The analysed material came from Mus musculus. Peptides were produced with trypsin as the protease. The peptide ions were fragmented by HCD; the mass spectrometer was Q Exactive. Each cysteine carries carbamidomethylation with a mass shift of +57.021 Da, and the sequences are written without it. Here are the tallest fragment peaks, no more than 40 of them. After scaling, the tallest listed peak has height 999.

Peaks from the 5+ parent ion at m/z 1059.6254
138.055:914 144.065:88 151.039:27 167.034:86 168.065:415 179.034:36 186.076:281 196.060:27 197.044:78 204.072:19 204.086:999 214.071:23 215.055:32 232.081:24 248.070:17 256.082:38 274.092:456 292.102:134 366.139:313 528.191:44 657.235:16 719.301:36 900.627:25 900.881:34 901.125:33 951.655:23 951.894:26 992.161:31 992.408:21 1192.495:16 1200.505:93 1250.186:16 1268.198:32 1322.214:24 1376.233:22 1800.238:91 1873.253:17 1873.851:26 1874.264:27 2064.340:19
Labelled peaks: nothing assigned
Match: none found
Precursor neutral mass: 5293.091 Da